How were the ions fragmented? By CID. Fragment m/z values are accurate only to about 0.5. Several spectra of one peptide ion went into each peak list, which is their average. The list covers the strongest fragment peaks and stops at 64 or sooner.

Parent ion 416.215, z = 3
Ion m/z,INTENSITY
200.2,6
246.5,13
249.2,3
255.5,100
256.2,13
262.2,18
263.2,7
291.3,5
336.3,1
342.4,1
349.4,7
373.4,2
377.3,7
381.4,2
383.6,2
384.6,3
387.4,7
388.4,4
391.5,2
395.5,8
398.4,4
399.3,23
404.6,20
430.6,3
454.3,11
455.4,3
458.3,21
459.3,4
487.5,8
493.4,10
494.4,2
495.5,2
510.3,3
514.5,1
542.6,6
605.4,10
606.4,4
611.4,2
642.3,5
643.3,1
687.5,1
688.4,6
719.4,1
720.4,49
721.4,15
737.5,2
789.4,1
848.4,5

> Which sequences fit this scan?
1) (+144.10)-EIAFDQHSR (secure, 99%)

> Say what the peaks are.
262.2 = y_2 | 399.3 = y_3 | 200.2 = y_3^2 | 642.3 = y_5 | 789.4 = y_6 | 395.5 = y_6^2 | 487.5 = y_8^2 | 387.4 = b_2 | 458.3 = b_3 | 605.4 = b_4 | 720.4 = b_5 | 848.4 = b_6 | 493.4 = b_7^2 | 510.3 = y_4-NH3 | 459.3 = b_3+i | 606.4 = b_4+i | 643.3 = y_5+i | 721.4 = b_5+i

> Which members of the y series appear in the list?
y2, y3, y5, y6 and y8.

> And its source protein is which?
Chaperonin 60 subunit alpha 1, chloroplastic (CPN60A1, P21238), residues 50 to 58.

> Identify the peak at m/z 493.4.
The ion b_7^2 gives the peak at m/z 493.4; it corresponds to the first 7 residues (EIAFDQH), charge 2+.

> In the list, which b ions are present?
b2, b3, b4, b5, b6 and b7.